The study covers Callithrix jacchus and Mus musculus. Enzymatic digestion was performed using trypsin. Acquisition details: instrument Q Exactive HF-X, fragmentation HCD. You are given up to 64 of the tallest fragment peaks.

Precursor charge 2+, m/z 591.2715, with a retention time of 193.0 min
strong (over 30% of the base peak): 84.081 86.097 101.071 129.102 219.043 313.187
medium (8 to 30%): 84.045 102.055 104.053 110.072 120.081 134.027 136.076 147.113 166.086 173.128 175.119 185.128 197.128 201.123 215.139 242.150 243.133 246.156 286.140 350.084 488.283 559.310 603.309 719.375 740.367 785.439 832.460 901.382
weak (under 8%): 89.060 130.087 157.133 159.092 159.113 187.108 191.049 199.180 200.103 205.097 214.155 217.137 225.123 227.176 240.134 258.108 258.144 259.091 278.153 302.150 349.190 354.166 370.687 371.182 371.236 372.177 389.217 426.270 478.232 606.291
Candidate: C[+58.0055]GMILQEAMK [99%]
Chemical formula: C48H84N12O16S3
Monoisotopic mass: 1180.5290 Da
Neutral mass: 1180.528 Da
Stretches of unproven order: C1-G2
Marked peaks: {"imm L/I": 86.097, "imm K-NH3": 84.081, "imm Q": 101.071, "y1-H2O": 129.102, "b2": 219.043, "imm M": 104.053, "y6": 719.375, "imm E-H2O": 84.045, "b3": 350.084, "a1": 134.027, "y1": 147.113, "imm E": 102.055, "y7": 832.460, "y5": 606.291, "y3": 349.190, "a2": 191.049, "y4": 478.232, "y1-NH3": 130.087, "y2": 278.153}
Looks chimeric with: KQELEEIC[+58.0055]HDLEAR [z=3] - y1 175.119, y2 246.156, y4 488.283, y5 603.309, y6 740.367, y7 901.382